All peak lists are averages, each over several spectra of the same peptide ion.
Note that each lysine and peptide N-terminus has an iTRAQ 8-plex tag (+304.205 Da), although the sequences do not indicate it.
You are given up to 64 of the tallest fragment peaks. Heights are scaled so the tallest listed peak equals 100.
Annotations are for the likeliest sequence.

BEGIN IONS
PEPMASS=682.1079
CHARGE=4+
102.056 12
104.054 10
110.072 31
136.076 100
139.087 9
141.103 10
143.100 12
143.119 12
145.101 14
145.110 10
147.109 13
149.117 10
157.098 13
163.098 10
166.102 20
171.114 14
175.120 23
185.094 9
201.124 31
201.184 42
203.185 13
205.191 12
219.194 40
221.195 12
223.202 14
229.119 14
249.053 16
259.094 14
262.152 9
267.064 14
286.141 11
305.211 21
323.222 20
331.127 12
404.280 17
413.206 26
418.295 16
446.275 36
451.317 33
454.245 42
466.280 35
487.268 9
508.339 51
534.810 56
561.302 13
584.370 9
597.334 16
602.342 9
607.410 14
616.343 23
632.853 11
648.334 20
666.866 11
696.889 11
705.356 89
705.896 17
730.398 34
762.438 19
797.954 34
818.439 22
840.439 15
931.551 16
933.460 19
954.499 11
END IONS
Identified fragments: 175.120 is y1; 262.152 is y2; 446.275 is y4; 561.302 is y5; 648.334 is y6; 705.356 is y7; 818.439 is y8; 933.460 is y9; 418.295 is b1; 931.551 is b5; 466.280 is b5++; 534.810 is b6++; 616.343 is b7++; 454.245 is b8+++; 730.398 is b9++; 487.268 is b9+++; 840.439 is b11++; 954.499 is b13++; 143.119 is int. GL-CO; 171.114 is int. GL; 201.124 is int. IS; 229.119 is int. EV; 286.141 is int. GLD; 331.127 is int. GSDA; 102.056 is imm(E); 110.072 is imm(H); 136.076 is imm(Y); 305.211 is intact tag
Match: LLREDHYEVYGLDIGSDAISR (confidence 99%)
Elemental formula: C113[13C]7H189N32[15N]O39; Share of listed intensity explained: 55%; Cleavages seen: 15 of 20; Stretches of unproven order: L2-D5, Y10-G11, A18-I19

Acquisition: Species sampled: Escherichia coli. These are HCD spectra.